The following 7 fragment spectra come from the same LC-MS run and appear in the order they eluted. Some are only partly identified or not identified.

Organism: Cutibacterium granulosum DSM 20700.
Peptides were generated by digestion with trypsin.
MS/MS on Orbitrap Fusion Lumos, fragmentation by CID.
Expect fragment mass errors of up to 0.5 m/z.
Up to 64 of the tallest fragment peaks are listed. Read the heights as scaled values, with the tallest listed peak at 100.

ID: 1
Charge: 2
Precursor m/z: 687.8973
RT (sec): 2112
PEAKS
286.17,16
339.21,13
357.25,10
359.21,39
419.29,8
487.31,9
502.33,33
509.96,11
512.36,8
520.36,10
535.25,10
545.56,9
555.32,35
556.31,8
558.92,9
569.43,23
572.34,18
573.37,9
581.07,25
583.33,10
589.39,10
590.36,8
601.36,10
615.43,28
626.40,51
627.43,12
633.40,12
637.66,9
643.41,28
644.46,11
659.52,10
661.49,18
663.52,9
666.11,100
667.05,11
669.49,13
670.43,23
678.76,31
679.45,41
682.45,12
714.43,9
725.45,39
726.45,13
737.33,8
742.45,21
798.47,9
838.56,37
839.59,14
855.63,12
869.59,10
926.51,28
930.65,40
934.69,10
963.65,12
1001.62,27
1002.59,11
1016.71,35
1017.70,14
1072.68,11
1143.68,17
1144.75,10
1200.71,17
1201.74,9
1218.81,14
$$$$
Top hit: TIAAYLVAGRPSR
Posterior probability: 0.99
Next best: nothing close
Chemical formula: C61H103N19O17
Intensity explained: 53%
Cleavages seen: 9 of 12
Explained peaks:
286.17 → b(3)
339.21 → b(4)-H2O
357.25 → b(4)
359.21 → y(3)
502.33 → b(5)-H2O
509.96 → y(9)^2
520.36 → b(5)
545.56 → y(10)^2
555.32 → y(5)-NH3
556.31 → y(5)-NH3 isotope
572.34 → y(5)
581.07 → y(11)^2
615.43 → b(6)-H2O
626.40 → y(6)-NH3
627.43 → y(6)-NH3 isotope
633.40 → b(6)
643.41 → y(6)
644.46 → y(6) isotope
678.76 → precursor-H2O^2
714.43 → b(7)-H2O
725.45 → y(7)-NH3
726.45 → y(7)-NH3 isotope
742.45 → y(7)
855.63 → y(8)
1001.62 → y(9)-NH3
1002.59 → y(9)-NH3 isotope
1016.71 → b(10)
1017.70 → b(10) isotope
1143.68 → y(11)-NH3
1144.75 → y(11)-NH3 isotope
1200.71 → b(12)
1201.74 → b(12) isotope

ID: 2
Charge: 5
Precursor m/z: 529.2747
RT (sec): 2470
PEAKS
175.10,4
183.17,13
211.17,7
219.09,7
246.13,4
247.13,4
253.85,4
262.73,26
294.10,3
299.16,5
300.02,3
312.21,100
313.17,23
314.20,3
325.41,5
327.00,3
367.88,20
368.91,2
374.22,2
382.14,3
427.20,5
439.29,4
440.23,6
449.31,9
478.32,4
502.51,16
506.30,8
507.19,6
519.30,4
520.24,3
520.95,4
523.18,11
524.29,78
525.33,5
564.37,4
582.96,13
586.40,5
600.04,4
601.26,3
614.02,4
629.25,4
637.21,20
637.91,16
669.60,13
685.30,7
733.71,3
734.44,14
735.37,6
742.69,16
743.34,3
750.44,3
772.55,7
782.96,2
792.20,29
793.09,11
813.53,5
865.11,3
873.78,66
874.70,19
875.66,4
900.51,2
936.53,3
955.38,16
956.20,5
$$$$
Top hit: FVTALKEEHQVGSGVYYPIPN(+0.98)HR
Posterior probability: 0.85
Next best: anything else [0.15]
Chemical formula: C121H180N32O35
Intensity explained: 64%
Cleavages seen: 9 of 22
Explained peaks:
175.10 → y(1)
219.09 → a(2)
262.73 → y(4)^2
312.21 → y(2)
367.88 → y(6)^2
427.20 → y(3)
449.31 → y(7)^2
506.30 → y(4)-H2O
524.29 → y(4)
525.33 → y(4) isotope
582.96 → b(16)^3
637.21 → y(5) or b(17)^3
669.60 → b(18)^3
734.44 → y(6)
735.37 → y(6) isotope
742.69 → b(14)^2
792.20 → b(15)^2
873.78 → b(16)^2
900.51 → b(8)-H2O
955.38 → b(17)^2

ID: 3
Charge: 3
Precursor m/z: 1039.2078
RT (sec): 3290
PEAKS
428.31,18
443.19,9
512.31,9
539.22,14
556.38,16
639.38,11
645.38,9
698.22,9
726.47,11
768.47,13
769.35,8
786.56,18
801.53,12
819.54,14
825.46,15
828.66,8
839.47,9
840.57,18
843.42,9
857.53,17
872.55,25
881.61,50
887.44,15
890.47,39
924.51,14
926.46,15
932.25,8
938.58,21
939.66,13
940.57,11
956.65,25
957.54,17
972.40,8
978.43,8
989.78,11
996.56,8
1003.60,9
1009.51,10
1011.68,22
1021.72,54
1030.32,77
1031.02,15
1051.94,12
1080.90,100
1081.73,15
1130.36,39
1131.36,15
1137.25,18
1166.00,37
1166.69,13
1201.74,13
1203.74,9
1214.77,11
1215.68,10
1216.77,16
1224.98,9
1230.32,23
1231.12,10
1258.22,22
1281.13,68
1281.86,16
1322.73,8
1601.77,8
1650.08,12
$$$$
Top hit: LSQNITEAVTPTVPEGYVHVYHQYTIR
Posterior probability: 0.90
Next best: nothing close
Chemical formula: C141H215N37O43
Intensity explained: 53%
Cleavages seen: 10 of 26
Explained peaks:
556.38 → b(5)
639.38 → b(6)-H2O
726.47 → b(14)^2
768.47 → b(7)-H2O or y(12)^2
786.56 → b(7)
819.54 → b(16)^2
839.47 → b(8)-H2O
840.57 → b(8)-NH3
857.53 → b(8)
872.55 → y(14)-H2O^2
881.61 → y(14)^2
938.58 → b(9)-H2O
939.66 → b(9)-H2O isotope
956.65 → b(9)
957.54 → b(9) isotope
1030.32 → y(17)^2
1080.90 → y(18)^2
1130.36 → y(19)^2
1166.00 → y(20)^2
1216.77 → y(9)
1230.32 → y(21)^2
1281.13 → y(22)^2

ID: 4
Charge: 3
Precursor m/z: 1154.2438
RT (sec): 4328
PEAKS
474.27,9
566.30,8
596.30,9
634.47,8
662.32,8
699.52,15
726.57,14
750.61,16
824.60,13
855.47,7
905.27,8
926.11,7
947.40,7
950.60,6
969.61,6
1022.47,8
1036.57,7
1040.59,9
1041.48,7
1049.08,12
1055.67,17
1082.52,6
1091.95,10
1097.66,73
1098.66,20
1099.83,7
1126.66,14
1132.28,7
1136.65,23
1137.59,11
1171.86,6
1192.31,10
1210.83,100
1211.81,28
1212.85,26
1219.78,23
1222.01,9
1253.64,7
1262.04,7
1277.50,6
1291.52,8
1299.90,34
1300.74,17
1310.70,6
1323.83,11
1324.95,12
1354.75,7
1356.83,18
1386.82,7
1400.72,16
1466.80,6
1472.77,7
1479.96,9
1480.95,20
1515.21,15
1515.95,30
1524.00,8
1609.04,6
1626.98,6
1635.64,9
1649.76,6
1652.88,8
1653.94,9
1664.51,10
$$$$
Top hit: GLPYAC(+57.02)SLC(+57.02)GAC(+57.02)NEVC(+57.02)PVKIPFTDILVHLR picked at isotope +1
Posterior probability: 0.85
Next best: anything else [0.15]
Chemical formula: C152H243N41O43S4
Intensity explained: 45%
Cleavages seen: 13 of 29
Explained peaks:
474.27 → a(5)
634.47 → a(6)
662.32 → b(6)
726.57 → y(12)^2
750.61 → y(6)
824.60 → y(14)^2
1022.47 → b(9)
1097.66 → y(28)^3
1210.83 → y(10)
1211.81 → y(10) isotope
1219.78 → y(21)^2
1299.90 → y(22)^2
1310.70 → b(12)
1323.83 → y(11)
1479.96 → y(25)^2
1515.21 → y(26)^2
1652.88 → b(15)
1653.94 → b(15) isotope

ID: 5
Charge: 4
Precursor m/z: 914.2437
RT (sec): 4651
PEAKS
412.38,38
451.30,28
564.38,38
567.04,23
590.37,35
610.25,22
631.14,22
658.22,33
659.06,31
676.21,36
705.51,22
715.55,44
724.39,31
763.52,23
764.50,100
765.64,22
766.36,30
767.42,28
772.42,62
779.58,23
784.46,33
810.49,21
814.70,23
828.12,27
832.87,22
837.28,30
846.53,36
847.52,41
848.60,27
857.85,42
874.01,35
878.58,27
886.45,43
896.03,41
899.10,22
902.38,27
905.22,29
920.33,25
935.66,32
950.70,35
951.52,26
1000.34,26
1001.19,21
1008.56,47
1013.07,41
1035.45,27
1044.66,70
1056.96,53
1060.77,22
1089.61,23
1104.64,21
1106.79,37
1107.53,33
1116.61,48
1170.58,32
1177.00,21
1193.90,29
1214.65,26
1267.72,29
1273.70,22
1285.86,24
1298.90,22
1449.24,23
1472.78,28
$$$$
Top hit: ILGAVAGHAITIVSTHLVEDIIDHAQ(+0.98)TITVMNSGR
Posterior probability: 0.50
Next best: ILGAVAGHAITIVSTHLVEDIIDHAQTITVMN(+0.98)SGR [0.30]; anything else [0.20]
Explained peaks (first sequence):
564.38 → y(5)
705.51 → y(19)^3
764.50 → y(7)
765.64 → y(7) isotope
828.12 → b(17)^2
846.53 → y(23)^3
1089.61 → y(10)-H2O
1107.53 → y(10)
1170.58 → b(23)^2
1285.86 → b(14)-H2O

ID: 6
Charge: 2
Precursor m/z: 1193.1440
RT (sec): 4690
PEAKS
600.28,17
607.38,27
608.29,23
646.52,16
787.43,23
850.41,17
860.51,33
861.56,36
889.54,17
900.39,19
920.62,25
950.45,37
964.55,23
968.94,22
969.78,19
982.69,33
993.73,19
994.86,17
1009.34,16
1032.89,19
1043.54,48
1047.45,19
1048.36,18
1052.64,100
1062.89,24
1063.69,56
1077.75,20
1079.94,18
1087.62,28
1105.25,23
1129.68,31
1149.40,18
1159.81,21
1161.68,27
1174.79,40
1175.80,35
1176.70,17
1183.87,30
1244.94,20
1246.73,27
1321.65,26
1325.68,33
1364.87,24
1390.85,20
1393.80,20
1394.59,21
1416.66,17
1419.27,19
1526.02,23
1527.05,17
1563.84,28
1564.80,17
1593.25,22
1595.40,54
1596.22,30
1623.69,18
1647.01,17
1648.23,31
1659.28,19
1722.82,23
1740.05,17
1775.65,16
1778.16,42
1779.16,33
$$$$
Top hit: LPAPLDLTGLFSLADVDRDDLK picked at isotope +1
Posterior probability: 0.90
Next best: nothing close
Chemical formula: C107H174N26O35
Intensity explained: 19%
Cleavages seen: 7 of 21
From protein: Polyphosphate kinase (ppk, U1FC90)
Protein positions: 303-324
Explained peaks:
607.38 → b(6)
646.52 → y(5)
860.51 → y(7)
889.54 → y(16)^2
1087.62 → y(20)^2
1183.87 → precursor-H2O^2
1246.73 → y(11)
1393.80 → y(12)
1563.84 → y(14)
1564.80 → y(14) isotope
1778.16 → y(16)
1779.16 → y(16) isotope

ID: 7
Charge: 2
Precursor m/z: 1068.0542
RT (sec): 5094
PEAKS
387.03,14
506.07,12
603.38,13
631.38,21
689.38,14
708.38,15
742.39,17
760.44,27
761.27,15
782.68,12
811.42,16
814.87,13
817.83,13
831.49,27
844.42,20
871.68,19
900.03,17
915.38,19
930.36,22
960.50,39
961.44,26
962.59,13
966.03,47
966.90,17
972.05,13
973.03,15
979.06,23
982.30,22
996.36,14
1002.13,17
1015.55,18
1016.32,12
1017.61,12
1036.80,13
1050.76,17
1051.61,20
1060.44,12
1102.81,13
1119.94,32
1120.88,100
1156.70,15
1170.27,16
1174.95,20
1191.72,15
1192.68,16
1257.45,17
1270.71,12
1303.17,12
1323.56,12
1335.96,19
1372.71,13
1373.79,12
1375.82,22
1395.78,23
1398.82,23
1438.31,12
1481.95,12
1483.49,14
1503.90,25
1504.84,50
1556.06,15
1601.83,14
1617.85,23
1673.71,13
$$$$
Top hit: FGAELITDDIVEANLSGEIK picked at isotope +1
Posterior probability: 0.75
Next best: anything else [0.25]
Explained peaks:
603.38 → a(6)
631.38 → b(6)
742.39 → y(7)-H2O
760.44 → y(7)
761.27 → y(7) isotope
831.49 → y(8)
960.50 → y(9)
961.44 → y(9) isotope
1156.70 → b(11)-H2O
1270.71 → y(12)-NH3
1503.90 → y(14)
1601.83 → b(15)